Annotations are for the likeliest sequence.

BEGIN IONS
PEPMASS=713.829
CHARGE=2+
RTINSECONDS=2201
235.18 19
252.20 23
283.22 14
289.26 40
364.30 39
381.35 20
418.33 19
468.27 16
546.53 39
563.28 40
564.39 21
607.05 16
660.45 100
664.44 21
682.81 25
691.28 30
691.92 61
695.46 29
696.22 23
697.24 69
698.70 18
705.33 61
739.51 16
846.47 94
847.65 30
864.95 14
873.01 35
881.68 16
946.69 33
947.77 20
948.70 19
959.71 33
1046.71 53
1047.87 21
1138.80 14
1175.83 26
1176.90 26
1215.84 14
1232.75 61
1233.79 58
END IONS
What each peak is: {"y2": 289.26, "y3": 418.33, "y4": 546.53, "y5": 660.45, "y6": 846.47, "y7": 959.71, "y8": 1046.71, "y9": 1175.83, "y10": 1232.75, "b2": 252.20, "b3": 381.35, "b4": 468.27, "b7": 881.68, "b9": 1138.80, "y10-NH3": 1215.84, "a6": 739.51, "y6 isotope": 847.65, "y8 isotope": 1047.87, "y10 isotope": 1233.79}
Leading candidate: [Carbamidomethyl]-HGESLWNQENR [70%]; else H[Carbamidomethyl]GESLWNQENR [15%]
Localization is not certain.
Protein's organism: Mus musculus | Neutral mass: 1425.643 Da

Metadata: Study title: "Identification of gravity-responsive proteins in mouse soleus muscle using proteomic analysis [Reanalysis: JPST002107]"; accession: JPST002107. Source organism: Mus musculus. Proteins were cut into peptides with trypsin. Spectra from LTQ Orbitrap Elite. Fragment tolerance: 0.5 m/z.